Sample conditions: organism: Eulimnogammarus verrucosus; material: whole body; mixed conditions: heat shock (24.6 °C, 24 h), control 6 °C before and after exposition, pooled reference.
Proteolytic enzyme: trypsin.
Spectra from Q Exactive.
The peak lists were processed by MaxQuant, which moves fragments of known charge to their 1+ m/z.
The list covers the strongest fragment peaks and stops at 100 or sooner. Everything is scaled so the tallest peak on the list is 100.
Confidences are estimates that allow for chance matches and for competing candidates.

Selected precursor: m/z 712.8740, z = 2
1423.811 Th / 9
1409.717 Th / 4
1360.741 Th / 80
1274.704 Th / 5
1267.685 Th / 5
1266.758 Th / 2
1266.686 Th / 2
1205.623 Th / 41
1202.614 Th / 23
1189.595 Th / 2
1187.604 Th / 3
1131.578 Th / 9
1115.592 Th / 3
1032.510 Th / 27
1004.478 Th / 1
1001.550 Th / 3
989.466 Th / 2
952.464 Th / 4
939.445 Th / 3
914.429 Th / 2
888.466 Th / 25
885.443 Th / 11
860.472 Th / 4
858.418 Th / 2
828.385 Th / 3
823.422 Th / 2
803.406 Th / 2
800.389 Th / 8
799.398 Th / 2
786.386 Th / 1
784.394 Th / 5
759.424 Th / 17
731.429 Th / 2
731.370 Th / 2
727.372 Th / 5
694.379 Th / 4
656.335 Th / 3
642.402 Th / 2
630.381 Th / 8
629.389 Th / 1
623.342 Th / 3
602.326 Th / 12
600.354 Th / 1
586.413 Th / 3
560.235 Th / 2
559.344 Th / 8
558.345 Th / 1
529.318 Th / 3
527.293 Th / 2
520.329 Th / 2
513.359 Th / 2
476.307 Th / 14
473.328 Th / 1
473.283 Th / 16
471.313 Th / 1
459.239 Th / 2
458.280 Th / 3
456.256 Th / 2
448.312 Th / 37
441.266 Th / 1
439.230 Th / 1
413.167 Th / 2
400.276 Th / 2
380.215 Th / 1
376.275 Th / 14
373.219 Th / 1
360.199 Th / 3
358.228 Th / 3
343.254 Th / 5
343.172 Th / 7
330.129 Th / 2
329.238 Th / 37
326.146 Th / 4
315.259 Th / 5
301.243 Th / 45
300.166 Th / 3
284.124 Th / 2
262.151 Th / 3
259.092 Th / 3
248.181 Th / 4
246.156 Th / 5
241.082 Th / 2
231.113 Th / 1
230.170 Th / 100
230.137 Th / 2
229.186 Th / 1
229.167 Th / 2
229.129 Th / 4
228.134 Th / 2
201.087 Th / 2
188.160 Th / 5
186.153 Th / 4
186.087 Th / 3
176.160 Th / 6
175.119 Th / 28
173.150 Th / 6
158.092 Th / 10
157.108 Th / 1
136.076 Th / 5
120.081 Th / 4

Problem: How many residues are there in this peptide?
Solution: A total of 10 residues.

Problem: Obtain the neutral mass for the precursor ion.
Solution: Evaluating 2 × (m/z − 1.00728) gives 1423.733 Da.

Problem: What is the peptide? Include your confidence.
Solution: (+229.16)-VFM(+15.99)AEEINAR
Probability: 0.99

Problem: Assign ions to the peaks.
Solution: y1 175.119 | y2 246.156 | y3 360.199 | y4 473.283 | y5 602.326 | y6 731.370 | b1 329.238 | b2 476.307 | b3 623.342 | b4 694.379 | b5 823.422 | b6 952.464 | y1-H2O 157.108 | y1-NH3 158.092 | y2-NH3 229.129 | y3-NH3 343.172 | y4-NH3 456.256 | y7-H2O 784.394 | y8-CH4SO 885.443 | y9-CH4SO 1032.510 | b3-CH4SO 559.344 | b4-CH4SO 630.381 | b5-CH4SO 759.424 | b6-CH4SO 888.466 | b7-CH4SO 1001.550 | b8-CH4SO 1115.592 | a1 301.243 | a2 448.312 | internal AEE 330.129 | Imm-F 120.081 | intact tag 230.170

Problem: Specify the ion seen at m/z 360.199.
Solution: The annotation at m/z 360.199 is y3, which stands for the last 3 residues (NAR), charge 1+.

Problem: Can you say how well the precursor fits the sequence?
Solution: Against the calculated m/z of 712.8739, the error is +0.1 ppm.

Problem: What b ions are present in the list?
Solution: b1, b2, b3, b4, b5 and b6.